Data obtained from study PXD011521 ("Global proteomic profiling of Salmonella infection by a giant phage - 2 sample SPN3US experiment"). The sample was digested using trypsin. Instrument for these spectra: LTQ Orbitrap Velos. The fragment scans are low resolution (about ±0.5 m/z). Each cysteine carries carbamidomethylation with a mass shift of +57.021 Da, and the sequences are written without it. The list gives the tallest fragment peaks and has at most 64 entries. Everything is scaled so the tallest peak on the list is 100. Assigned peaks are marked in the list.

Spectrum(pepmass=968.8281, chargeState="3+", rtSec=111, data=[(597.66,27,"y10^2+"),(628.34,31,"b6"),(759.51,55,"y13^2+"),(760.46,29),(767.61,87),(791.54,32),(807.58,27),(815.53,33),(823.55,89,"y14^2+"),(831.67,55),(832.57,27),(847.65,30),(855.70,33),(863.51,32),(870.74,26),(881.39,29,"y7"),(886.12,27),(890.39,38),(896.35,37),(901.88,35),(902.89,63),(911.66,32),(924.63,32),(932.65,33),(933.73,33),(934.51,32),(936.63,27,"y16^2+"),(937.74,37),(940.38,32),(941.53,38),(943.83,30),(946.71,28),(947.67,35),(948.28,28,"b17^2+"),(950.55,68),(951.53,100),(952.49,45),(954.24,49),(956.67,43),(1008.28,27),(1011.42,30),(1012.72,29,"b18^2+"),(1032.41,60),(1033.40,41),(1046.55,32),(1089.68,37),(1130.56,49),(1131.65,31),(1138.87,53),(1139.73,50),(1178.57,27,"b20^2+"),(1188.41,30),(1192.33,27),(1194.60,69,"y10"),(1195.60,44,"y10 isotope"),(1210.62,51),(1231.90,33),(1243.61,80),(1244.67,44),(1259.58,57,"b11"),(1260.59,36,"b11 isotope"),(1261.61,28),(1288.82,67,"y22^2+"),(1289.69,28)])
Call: SLQEAVM[+15.9949]EEIIKPILPSEW[+31.9898]LNTSTK (0.35)